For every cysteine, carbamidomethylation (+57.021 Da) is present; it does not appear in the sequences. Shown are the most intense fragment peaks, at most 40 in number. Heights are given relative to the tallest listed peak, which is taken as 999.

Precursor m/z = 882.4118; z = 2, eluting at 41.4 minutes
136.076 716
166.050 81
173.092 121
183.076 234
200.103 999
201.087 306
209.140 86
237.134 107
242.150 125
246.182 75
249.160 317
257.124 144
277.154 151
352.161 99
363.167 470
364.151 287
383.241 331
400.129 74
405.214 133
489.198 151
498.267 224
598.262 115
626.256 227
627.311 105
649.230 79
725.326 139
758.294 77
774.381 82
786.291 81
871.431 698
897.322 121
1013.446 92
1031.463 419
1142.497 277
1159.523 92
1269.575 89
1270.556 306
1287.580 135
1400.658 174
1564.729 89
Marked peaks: 200.103 = b2, 136.076 = imm Y, 871.431 = y7, 363.167 = b3, 1031.463 = y8, 383.241 = y3, 249.160 = internal YL-CO, 1270.556 = y10-NH3, 1142.497 = y9-NH3, 183.076 = b2-NH3, 626.256 = internal PFEDH, 498.267 = y4, 1400.658 = y11, 489.198 = internal PFED, 277.154 = internal YL, 257.124 = internal QQ, 725.326 = internal PFEDHV, 1287.580 = y10, 405.214 = internal QYL, 242.150 = internal LQ, 237.134 = internal HV, 627.311 = y5, 352.161 = internal DHV, 1013.446 = y8-H2O, 1159.523 = y9, 1269.575 = y10-H2O, 209.140 = internal HV-CO, 774.381 = y6, 246.182 = y2
Best hit: AQYLQQCPFEDHVK via the M+1 peak
Conf.: highly likely, 90%
Mods: only the fixed ones
Chemical formula: C78H115N21O24S
Bond coverage: 11 of 13
Protein's organism: Homo sapiens
Residues whose order the peaks leave open: A1-Q2, V13-K14

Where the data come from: Biological source: Homo sapiens. Conditions of this sample: clinical group: histologically normal; time: adult; material: esophagus; extract: basic reversed-phase peptide fractionation; method: basic reversed-phase fractionation, LTQ Orbitrap Elite; fraction: 02. Acquired with HCD fragmentation.